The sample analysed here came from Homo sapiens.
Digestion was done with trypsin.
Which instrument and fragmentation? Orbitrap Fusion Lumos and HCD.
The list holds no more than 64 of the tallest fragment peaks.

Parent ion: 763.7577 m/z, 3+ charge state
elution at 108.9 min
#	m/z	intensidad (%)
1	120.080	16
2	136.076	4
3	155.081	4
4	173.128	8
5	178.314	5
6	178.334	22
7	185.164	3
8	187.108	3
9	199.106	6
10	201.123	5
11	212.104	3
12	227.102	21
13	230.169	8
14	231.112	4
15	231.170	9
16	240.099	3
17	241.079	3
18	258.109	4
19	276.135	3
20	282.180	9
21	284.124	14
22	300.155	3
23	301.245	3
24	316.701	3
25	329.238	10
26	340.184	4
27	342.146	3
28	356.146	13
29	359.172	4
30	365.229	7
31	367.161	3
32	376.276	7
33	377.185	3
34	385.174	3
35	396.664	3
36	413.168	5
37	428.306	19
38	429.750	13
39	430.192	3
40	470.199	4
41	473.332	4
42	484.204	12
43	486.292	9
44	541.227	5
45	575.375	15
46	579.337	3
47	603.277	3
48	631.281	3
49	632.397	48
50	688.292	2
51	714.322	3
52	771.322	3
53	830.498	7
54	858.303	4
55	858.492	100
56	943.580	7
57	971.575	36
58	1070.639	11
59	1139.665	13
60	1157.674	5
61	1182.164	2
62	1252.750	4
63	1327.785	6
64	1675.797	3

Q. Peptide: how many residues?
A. Its length is 19 residues.

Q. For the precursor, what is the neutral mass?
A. 2288.251 Da, from (m/z − 1.00728) × 3.

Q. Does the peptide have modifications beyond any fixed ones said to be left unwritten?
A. Yep: a TMT 6/10/11-plex tag on the N-terminus.

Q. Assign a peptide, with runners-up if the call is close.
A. (tmt)-VVFGPELVSLGPEEQFTVL [almost certain, 99%]

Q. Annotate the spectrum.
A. 231.170 is y2, 329.238 is b1, 428.306 is b2, 575.375 is b3, 632.397 is b4, 858.492 is b6, 971.575 is b7, 1070.639 is b8, 1157.674 is b9, 1327.785 is b11, 1139.665 is b9-H2O, 1252.750 is b10-H2O, 301.245 is a1, 830.498 is a6, 943.580 is a7, 155.081 is int GP, 173.128 is int SL-CO, 187.108 is int VS, 199.106 is int PE-CO, 201.123 is int SL, 227.102 is int PE, 240.099 is int EQ-H2O, 258.109 is int EQ, 276.135 is int QF, 284.124 is int GPE, 340.184 is int PEL, 356.146 is int PEE, 413.168 is int GPEE, 484.204 is int PEEQ, 120.080 is immonium F, 230.169 is tag ion